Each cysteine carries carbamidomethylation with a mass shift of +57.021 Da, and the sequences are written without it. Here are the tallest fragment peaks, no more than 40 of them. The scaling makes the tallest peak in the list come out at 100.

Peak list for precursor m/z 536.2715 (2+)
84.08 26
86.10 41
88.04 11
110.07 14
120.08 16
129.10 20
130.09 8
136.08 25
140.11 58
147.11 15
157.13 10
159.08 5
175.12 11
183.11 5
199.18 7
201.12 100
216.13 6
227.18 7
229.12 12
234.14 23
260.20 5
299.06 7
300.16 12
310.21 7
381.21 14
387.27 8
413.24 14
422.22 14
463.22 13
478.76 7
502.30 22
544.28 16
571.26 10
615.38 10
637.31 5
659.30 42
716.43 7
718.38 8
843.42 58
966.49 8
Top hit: DLK[Propionyl]DYFSK, fairly high, 90%
Molecular formula: C50H74N10O16; Mass error: +0.0 ppm; Matched intensity: 70%; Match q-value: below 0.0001; Source protein: Heterogeneous nuclear ribonucleoprotein D0 (HNRNPD, Q14103)
Labelled peaks: imm. K-NH3 84.08, imm. L/I 86.10, a1 88.04, imm. F 120.08, y1-H2O 129.10, y1-NH3 130.09, imm. Y 136.08, y1 147.11, a2 201.12, y2-H2O 216.13, b2 229.12, y2 234.14, internal K[Propionyl]D 300.16, y3 381.21, b3 413.24, y6(2+) 422.22, b7(2+) 463.22, y7(2+) 478.76, y4 544.28, y5 659.30, y6 843.42

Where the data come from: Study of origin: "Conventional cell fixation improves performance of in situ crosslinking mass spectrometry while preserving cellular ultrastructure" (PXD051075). Organisms in this study: Escherichia coli and Homo sapiens. The sample: strain: A549; material: cells; treatment: no fixation; dose: 1 mM labeling reagent; time: 30 min labeling; medium: Ham's F-12K with 10% FBS. The proteins underwent trypsin digestion. Mass spectrometer Orbitrap Eclipse, fragmentation HCD.